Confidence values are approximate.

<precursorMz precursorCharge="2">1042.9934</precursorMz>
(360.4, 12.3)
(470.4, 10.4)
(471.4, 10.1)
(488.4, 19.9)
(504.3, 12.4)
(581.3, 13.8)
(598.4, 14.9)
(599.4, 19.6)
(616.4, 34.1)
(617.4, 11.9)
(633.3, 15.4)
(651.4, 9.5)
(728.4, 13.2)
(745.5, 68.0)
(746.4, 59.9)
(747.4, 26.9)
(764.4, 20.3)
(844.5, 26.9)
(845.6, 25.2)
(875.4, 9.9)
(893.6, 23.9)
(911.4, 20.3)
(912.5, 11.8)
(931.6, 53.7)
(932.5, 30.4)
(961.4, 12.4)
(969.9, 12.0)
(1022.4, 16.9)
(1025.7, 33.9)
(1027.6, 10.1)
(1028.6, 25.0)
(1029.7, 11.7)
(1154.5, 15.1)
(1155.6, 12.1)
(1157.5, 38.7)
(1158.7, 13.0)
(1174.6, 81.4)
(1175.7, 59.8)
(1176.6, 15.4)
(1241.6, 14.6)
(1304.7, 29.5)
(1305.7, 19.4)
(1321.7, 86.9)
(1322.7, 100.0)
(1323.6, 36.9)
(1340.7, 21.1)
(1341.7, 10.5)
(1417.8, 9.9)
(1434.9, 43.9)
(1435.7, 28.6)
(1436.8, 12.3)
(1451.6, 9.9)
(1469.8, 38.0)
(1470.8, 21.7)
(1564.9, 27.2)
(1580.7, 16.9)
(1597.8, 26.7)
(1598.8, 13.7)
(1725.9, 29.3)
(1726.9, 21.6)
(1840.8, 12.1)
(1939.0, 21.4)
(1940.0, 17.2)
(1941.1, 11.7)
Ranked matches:
  SESFAELFENSVEQQNVK, probability 99%
Mods: none; Error: +1.2 ppm; Matched intensity: 79%; Cleavages seen: 10 of 17; Neutral mass: 2083.972 Da; Order not shown by the fragments: S1-E6, E9-N10, N16-V17
Explained peaks:
b(12)-H2O+ 1322.7
y(11)+ 1321.7
y(10)+ 1174.6
y(6)+ 745.5
y(10)+ 13C 1175.7
y(8)+ 931.6
y(12)+ 1434.9
b(13)+ 1469.8
b(12)-H2O+ 13C 1323.6
y(5)+ 616.4
y(8)+ 13C 932.5
y(11)-NH3+ 1304.7
b(15)+ 1725.9
y(12)+ 13C 1435.7
y(7)+ 844.5
b(14)+ 1597.8
y(9)-NH3+ 1028.6
b(8)-H2O+ 893.6
b(13)+ 13C 1470.8
b(15)+ 13C 1726.9
b(17)+ 1939.0
b(12)+ 1340.7
b(7)+ 764.4
b(8)+ 911.4
y(4)+ 488.4
y(5)-NH3+ 599.4
y(11)-NH3+ 13C 1305.7
b(17)+ 13C 1940.0
b(9)-H2O+ 1022.4
b(14)-NH3+ 1580.7
b(6)-H2O+ 633.3
b(10)+ 1154.5
y(5)-H2O+ 598.4
b(11)+ 1241.6
b(14)+ 13C 1598.8
y(6)-NH3+ 728.4
b(5)-H2O+ 504.3
y(3)+ 360.4
b(10)+ 13C 1155.6
y(5)+ 13C 617.4
b(8)+ 13C 912.5
y(9)-NH3+ 13C 1029.7
b(12)+ 13C 1341.7
y(4)-H2O+ 470.4
y(9)-H2O+ 1027.6
y(12)-NH3+ 1417.8
b(6)+ 651.4

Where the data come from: The study's record names Bathymodiolus thermophilus and Bathymodiolus azoricus. Experimental condition: material: gill tissue. Proteins were proteolysed with trypsin. MS2 resolution: low (0.5 m/z tolerance).